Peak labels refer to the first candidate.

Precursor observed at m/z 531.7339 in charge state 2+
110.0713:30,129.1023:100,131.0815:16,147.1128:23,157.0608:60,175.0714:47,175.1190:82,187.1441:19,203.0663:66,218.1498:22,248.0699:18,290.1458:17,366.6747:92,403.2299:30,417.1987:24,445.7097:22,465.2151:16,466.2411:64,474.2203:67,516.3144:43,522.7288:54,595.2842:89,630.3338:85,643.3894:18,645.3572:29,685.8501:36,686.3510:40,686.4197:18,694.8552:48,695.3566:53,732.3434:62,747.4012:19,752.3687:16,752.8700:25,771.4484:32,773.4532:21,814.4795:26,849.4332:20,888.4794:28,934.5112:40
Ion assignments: 175.1190 [y1], 466.2411 [y4], 595.2842 [y5], 732.3434 [y6], 366.6747 [y6 2+], 417.1987 [y7 2+], 445.7097 [y8 2+], 474.2203 [y9 2+], 465.2151 [y9-H2O 2+], 522.7288 [parent-H2O 2+], 110.0713 [H immonium]
First choice: DGGTHESGFR - 99%
Modified residues: none
Chemical formula: C43H63N15O17
Mass error: +0.6 ppm
Share of listed intensity explained: 37%
Cleavages seen: 7 of 9
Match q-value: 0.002
Measured neutral mass: 1061.453 Da
Termini: one end was not made by the enzyme

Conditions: The study's record names Sulfurospirillum multivorans and Sulfurospirillum cavolei NBRC 109482. Recorded for this sample: material: cells; extract: crude extract, short SDS gel cleanup. Enzymatic digestion was performed using trypsin. Instrument = Orbitrap Fusion; fragmentation = HCD.